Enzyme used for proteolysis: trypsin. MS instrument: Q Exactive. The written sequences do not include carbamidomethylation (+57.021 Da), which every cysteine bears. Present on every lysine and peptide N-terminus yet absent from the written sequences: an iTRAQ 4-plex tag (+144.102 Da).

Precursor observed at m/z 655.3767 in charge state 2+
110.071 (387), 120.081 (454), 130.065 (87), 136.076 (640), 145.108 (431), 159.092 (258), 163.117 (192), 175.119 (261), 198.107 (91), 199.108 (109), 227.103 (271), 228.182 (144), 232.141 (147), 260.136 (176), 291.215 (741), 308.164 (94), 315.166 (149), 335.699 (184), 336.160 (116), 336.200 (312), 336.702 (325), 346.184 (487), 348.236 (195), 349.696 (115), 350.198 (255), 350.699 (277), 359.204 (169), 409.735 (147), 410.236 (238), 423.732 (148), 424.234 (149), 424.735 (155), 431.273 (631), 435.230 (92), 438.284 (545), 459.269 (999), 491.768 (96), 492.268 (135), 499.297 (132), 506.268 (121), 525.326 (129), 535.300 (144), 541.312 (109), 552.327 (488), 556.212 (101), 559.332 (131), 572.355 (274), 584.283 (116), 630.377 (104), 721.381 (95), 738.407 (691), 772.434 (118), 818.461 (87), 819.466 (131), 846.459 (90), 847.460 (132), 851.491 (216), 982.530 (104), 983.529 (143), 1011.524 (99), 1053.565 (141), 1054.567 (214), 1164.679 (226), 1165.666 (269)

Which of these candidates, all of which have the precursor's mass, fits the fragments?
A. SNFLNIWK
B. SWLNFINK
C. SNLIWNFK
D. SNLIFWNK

The peptide is SNLIWNFK (C). The b and y ion matches total 3 for A, 2 for B, 9 for C and 7 for D.

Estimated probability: 0.99
Fragment annotation:
- 459.269: b3
- 291.215: y1
- 738.407: y4
- 431.273: a3
- 438.284: y2
- 552.327: y3
- 346.184: b2
- 120.081: F immonium
- 145.108: tag ion
- 572.355: b4
- 159.092: W immonium
- 851.491: y5
- 232.141: b1
- 535.300: y3-17
- 721.381: y4-17